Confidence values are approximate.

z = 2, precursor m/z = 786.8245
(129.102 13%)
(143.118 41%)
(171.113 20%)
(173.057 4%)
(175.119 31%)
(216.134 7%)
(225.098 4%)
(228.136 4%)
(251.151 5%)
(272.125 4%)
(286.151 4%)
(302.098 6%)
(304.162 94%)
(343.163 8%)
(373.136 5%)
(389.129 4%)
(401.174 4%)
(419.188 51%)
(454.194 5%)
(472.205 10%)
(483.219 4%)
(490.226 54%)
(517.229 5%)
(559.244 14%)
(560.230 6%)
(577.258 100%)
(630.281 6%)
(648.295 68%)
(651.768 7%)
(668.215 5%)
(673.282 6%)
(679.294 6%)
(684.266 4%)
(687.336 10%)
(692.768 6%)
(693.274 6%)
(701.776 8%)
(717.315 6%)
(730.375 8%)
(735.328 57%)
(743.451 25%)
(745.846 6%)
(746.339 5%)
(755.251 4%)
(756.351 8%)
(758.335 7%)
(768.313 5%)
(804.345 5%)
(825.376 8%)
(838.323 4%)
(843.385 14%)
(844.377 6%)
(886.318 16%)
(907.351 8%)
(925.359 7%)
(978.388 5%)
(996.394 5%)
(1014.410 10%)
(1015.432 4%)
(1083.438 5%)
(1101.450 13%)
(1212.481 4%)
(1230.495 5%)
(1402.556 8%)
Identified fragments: {"y1 +R": 175.119, "y2 +E": 304.162, "y3 +D": 419.188, "y4 +A": 490.226, "y5 +S": 577.258, "y6 +A": 648.295, "y7 +S": 735.328, "y8 +C(triox)": 886.318, "y9 +K": 1014.410, "y10 +S": 1101.450, "y11 +E": 1230.495, "y13 +GD": 1402.556, "y13^2": 701.776, "b2 +AV": 171.113, "b3 +G": 228.136, "b4 +D": 343.163, "b5 +E": 472.205, "b6 +S": 559.244, "b7 +K": 687.336, "b8 +C(triox)": 838.323, "b9 +S": 925.359, "b10 +A": 996.394, "b11 +S": 1083.438, "y2-H2O": 286.151, "y3-H2O": 401.174, "y5-NH3": 560.230, "y6-H2O": 630.281, "y7-H2O": 717.315, "y11-H2O": 1212.481, "y13-H2O^2": 692.768, "b5-H2O": 454.194, "b9-H2O": 907.351, "b10-H2O": 978.388, "a2": 143.118, "internal GD": 173.057, "internal SK": 216.134, "internal VGD": 272.125, "internal GDE": 302.098, "internal GDES": 389.129, "y13-H2O^2 iso1": 693.274}
Likeliest peptide: AVGDESKC(triox)SASADER
Conf.: 0.90
PTMs: trioxidation on C8; Mass error: -1.6 ppm; Intensity explained: 81%; Bond coverage: 13 of 14; Neutral mass: 1571.634 Da

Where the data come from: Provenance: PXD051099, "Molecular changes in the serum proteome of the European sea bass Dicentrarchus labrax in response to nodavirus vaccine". The sample is from Dicentrarchus labrax. Recorded for this sample: material: blood serum. Peptides were produced with trypsin as the protease. The peptides were measured on Orbitrap Exploris 480.